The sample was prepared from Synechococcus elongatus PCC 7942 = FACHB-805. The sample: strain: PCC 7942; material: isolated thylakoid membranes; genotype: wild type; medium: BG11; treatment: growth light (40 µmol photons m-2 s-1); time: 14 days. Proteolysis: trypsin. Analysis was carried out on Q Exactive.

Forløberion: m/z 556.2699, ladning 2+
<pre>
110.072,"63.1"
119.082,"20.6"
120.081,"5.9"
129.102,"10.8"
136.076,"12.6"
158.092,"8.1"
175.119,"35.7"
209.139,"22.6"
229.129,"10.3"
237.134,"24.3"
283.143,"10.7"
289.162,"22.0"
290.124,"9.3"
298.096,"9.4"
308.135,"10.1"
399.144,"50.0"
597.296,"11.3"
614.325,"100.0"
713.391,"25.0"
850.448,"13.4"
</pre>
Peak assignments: 110.072 -> H immonium, 158.092 -> y1-NH3, 175.119 -> y1, 209.139 -> int. HV-CO, 237.134 -> int. HV, 289.162 -> y2, 298.096 -> int. C[Carbamidomethyl]H, 399.144 -> b3, 597.296 -> y5-NH3, 614.325 -> y5, 713.391 -> y6, 850.448 -> y7
Best candidate: TC[Carbamidomethyl]HVPVENR, near certain
PTMs: carbamidomethylation on C2; Elemental formula: C45H74N16O15S; Calculated mass: 1110.5240 Da; Precursor mass error: +1.1 ppm; Share of listed intensity explained: 81%; Bond coverage: 5 of 8; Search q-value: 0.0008; Precursor neutral mass: 1110.525 Da; Termini: one end was not made by the enzyme